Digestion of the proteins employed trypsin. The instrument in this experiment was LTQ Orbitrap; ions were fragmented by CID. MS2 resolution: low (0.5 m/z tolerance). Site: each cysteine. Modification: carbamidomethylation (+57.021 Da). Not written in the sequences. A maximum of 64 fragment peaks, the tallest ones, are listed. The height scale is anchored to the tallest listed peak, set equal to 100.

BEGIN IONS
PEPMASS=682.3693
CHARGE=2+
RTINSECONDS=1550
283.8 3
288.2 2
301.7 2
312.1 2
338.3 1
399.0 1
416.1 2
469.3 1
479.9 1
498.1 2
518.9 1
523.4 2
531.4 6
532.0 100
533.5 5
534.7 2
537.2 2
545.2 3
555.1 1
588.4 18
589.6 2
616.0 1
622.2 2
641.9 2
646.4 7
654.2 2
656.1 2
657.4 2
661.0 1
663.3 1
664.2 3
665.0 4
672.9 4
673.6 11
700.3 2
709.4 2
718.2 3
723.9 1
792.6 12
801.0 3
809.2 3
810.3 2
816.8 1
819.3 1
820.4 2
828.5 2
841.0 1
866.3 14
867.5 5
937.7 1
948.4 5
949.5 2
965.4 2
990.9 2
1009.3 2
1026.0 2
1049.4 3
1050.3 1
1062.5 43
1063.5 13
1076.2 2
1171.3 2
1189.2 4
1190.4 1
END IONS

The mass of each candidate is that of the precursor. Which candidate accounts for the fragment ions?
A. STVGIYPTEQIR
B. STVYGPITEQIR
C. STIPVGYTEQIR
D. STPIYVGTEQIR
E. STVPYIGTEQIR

C (STIPVGYTEQIR). Matched b and y ions per candidate: 10 for A, 10 for B, 19 for C, 13 for D and 12 for E.

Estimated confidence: firm, 99%
Identified fragments: y3 416.1, y9++ 532.0, b6-H2O 537.2, y4 545.2, y10++ 588.4, y5 646.4, p-H2O++ 673.6, b7-H2O 700.3, b7 718.2, y6 809.2, y6 isotope 810.3, y7 866.3, y8 965.4, y9 1062.5, y9 isotope 1063.5